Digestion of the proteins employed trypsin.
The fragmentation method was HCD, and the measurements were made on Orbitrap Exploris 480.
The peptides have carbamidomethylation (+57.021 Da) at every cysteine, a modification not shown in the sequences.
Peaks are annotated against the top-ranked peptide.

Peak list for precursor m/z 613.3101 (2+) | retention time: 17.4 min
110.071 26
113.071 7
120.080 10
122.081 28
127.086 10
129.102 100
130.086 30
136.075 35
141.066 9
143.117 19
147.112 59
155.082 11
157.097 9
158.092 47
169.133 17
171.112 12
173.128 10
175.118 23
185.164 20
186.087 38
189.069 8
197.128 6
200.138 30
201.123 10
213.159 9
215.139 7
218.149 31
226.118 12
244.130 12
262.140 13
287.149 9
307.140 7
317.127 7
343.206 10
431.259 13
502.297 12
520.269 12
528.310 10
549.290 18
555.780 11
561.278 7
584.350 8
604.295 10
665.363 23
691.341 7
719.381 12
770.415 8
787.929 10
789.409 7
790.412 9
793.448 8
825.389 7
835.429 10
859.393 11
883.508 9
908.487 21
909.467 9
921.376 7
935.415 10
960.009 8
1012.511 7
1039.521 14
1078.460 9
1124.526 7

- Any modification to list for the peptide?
  The answer is no.

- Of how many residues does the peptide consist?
  Number of residues: 11.

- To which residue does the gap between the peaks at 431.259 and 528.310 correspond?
  The interval measures 97.051 and matches proline (P), residue mass 97.053.

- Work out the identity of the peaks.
  - 129.10: y1-18
- 147.11: y1
- 130.09: y1-17
- 110.07: immonium H
- 665.36: y6
- 431.26: y4
- 528.31: y5
- 604.30: precursor-18^2+
- 189.07: b2
- 825.39: y7

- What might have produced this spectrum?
  GMVICHPGQVK (confidence 95%)
Probably co-isolated: NAMDKYAGGVAK (2+), giving b2 186.09, y2 218.15, b3 317.13, y6 502.30, y8 793.45, y10 1039.52